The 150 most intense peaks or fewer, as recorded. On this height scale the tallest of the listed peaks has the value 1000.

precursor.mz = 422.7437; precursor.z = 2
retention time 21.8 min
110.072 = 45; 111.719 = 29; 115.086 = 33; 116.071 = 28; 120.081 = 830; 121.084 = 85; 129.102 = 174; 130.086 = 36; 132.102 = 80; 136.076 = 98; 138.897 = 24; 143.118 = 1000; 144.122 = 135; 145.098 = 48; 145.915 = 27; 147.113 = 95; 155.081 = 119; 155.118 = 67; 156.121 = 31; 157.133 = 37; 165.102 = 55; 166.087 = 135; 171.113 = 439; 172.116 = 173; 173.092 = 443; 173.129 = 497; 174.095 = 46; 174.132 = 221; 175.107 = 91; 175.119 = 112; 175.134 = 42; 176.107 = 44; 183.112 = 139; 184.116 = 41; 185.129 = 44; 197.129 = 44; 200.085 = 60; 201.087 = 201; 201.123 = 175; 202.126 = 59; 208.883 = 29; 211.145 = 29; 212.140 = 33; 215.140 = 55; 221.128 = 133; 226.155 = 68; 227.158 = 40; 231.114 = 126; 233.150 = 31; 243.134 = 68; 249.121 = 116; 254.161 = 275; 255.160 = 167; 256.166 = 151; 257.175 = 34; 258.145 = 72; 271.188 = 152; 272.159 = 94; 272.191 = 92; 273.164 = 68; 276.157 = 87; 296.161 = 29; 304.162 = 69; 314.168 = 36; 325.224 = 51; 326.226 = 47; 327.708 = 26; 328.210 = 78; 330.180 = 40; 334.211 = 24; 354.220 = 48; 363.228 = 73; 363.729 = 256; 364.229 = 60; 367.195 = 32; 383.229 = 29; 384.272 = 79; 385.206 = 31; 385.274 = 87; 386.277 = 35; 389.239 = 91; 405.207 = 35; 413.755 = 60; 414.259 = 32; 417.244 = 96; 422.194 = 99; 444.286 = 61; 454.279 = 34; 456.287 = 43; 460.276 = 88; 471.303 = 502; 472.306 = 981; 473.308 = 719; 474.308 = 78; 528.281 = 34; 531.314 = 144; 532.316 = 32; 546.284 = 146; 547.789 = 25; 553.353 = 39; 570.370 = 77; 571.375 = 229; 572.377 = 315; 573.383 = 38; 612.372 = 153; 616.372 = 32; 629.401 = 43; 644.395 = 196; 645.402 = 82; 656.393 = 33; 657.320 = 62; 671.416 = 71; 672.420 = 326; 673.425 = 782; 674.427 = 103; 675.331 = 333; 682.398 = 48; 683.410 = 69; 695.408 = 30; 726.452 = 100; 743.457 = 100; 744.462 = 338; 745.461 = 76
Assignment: AELAALEK - fairly confident
Modifications: none
Molecular formula: C37H65N9O13
Error: +3.2 ppm
Explained intensity: 12%
Bonds covered: 6 of 7
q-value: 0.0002
Precursor neutral mass: 843.473 Da
Order not shown by the fragments: A1-E2
Identified fragments: 129.10 y1-H2O, 130.09 y1-NH3, 147.11 y1, 173.09 a2, 174.10 a2 iso1, 201.09 b2, 258.15 y2-H2O, 276.16 y2, 296.16 b3-H2O, 314.17 b3, 367.20 b4-H2O, 385.21 b4, 389.24 y3, 460.28 y4, 531.31 y5, 532.32 y5 iso1, 644.40 y6, 645.40 y6 iso1

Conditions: The enzyme used for digestion was trypsin. The measurements used Q Exactive as the mass spectrometer and HCD for fragmentation.